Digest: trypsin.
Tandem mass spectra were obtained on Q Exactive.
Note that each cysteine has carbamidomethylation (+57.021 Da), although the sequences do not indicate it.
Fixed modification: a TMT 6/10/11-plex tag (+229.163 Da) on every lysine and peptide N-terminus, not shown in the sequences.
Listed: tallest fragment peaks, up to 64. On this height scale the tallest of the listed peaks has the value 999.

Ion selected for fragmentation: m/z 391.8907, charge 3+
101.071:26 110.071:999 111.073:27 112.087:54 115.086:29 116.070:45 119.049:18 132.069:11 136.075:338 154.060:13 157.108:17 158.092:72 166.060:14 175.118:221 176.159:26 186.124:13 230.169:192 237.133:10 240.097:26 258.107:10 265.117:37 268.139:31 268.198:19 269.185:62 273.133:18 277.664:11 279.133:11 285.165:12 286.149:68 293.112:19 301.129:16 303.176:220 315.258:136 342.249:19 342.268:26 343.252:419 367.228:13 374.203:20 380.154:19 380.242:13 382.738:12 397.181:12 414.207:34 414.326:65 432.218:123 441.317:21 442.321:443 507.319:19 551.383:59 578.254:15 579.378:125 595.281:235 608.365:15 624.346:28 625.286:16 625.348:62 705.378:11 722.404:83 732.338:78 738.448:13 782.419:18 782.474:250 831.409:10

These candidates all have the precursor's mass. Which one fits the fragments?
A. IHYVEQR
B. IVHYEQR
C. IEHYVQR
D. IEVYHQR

Answer: B
Matching b and y ions: 5 for A, 9 for B, 4 for C and 4 for D.

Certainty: 99%
Interpreted peaks: 110.071 immonium H | 442.321 b2 | 343.252 b1 | 136.075 immonium Y | 595.281 y4 | 175.118 y1 | 303.176 y2 | 230.169 cleaved tag | 315.258 a1 | 579.378 b3 | 432.218 y3 | 732.338 y5 | 158.092 y1-NH3 | 286.149 y2-NH3 | 414.326 a2 | 551.383 a3 | 112.087 immonium R-NH3 | 265.117 internal YE-CO | 414.207 y3-H2O | 111.073 immonium H 13C | 101.071 immonium Q | 240.097 internal EQ-H2O | 293.112 internal YE | 273.133 internal HY-CO | 157.108 y1-H2O | 301.129 internal HY | 578.254 y4-NH3 | 285.165 y2-H2O | 258.107 internal EQ | 831.409 y6 | 237.133 internal VH